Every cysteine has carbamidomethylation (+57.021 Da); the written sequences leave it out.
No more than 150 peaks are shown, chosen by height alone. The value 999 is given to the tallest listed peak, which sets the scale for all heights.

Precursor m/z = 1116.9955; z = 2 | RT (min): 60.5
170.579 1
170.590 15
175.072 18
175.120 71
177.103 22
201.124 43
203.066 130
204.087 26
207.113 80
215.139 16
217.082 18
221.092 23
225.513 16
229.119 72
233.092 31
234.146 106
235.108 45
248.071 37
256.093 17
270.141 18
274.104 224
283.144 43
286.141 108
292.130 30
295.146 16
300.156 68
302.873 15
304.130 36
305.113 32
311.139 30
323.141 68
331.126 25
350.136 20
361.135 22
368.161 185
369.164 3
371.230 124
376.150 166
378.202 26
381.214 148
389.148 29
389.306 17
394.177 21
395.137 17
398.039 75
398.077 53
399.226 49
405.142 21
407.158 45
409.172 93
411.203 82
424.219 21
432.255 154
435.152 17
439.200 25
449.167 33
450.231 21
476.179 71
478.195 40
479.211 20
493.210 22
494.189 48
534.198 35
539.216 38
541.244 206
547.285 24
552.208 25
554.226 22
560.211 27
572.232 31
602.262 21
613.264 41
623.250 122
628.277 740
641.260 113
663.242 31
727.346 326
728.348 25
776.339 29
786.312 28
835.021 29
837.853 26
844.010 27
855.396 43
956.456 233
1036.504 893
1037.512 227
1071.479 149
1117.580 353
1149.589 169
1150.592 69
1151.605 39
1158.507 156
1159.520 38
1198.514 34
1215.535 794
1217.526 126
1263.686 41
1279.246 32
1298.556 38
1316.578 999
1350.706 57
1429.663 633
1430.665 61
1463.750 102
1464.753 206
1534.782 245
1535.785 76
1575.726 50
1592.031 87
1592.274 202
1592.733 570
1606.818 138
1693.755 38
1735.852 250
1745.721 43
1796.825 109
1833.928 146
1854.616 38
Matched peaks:
| m/z | ion |
|---|---|
| 175.072 | a2 |
| 203.066 | b2 |
| 207.113 | int. AY-CO |
| 215.139 | int. LT |
| 217.082 | int. DT |
| 221.092 | int. YG |
| 234.146 | y2 |
| 235.108 | int. AY |
| 248.071 | int. SC |
| 256.093 | b3-H2O |
| 274.104 | b3 |
| 283.144 | int. FY-CO |
| 292.130 | int. AYG |
| 311.139 | int. FY |
| 350.136 | int. DAY |
| 361.135 | int. TGSD |
| 368.161 | int. YGF |
| 369.164 | int. YGF M+1 |
| 378.202 | int. YLT |
| 381.214 | y3 |
| 395.137 | int. SCF |
| 407.158 | int. DAYG |
| 439.200 | int. AYGF |
| 476.179 | b5-H2O |
| 494.189 | b5 |
| 541.244 | y4 |
| 613.264 | a6 |
| 623.250 | b6-H2O |
| 628.277 | y5 |
| 641.260 | b6 |
| 727.346 | y6 |
| 728.348 | y6 M+1 |
| 786.312 | b7-H2O |
| 855.396 | y7 |
| 956.456 | y8 |
| 1071.479 | y9 |
| 1158.507 | y10 |
| 1159.520 | y10 M+1 |
| 1198.514 | y11-NH3 |
| 1215.535 | y11 |
| 1316.578 | y12 |
| 1429.663 | y13 |
| 1430.665 | y13 M+1 |
| 1592.733 | y14 |
| 1796.825 | y16 |
ID: SDAYGFYLTGSDTQVSCFSK
Conf.: 0.99
Could also be: n/a
Precursor error: +3.7 ppm
Explained intensity: 54%
Source protein: Fascin, putative (C4QKQ7)
Protein positions: 107-126
Taxon: Schistosoma mansoni
Neutral mass: 2231.976 Da
Stretches of unproven order: S1-D2, S19-K20

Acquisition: Sample organism: Schistosoma mansoni. The sample: material: esophageal fragment; time: adult, 45 days after mouse infection. Proteins were digested with trypsin.